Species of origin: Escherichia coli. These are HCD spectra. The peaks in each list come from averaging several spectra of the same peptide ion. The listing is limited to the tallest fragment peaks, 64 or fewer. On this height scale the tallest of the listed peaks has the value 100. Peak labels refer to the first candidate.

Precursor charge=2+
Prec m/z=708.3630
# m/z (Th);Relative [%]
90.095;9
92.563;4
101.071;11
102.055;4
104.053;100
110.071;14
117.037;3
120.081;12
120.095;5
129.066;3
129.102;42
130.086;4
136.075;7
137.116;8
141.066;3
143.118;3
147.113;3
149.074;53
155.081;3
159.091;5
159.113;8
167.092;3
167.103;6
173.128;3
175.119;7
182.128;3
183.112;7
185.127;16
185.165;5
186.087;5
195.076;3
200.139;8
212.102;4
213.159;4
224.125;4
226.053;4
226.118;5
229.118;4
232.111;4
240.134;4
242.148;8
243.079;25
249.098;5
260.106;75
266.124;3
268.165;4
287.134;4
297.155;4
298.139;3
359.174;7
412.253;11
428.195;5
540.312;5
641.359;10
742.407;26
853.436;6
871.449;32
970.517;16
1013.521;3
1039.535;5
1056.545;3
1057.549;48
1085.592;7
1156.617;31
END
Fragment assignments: immonium Q 101.071; immonium E 102.055; immonium M 104.053; y1 185.127; int QG 186.087; int VE 229.118; a2 232.111; y2 242.148; b2-NH3 243.079; b2 260.106; int TQG 287.134; b3 359.174; y4 412.253; b4-H2O 428.195; y5 540.312; y6 641.359; y7 742.407; y8-H2O 853.436; y8 871.449; y9 970.517; y10-H2O 1039.535; y10 1057.549; y11 1156.617
ID: MQVSVETTQGLGR[Label:13C(6)15N(4)], 0.99
Elemental formula: C51[13C]6H100N14[15N]4O21S; Monoisotopic mass: 1414.7114 Da; Explained intensity: 61%; Cleavages seen: 10 of 12; Protein's organism: Escherichia coli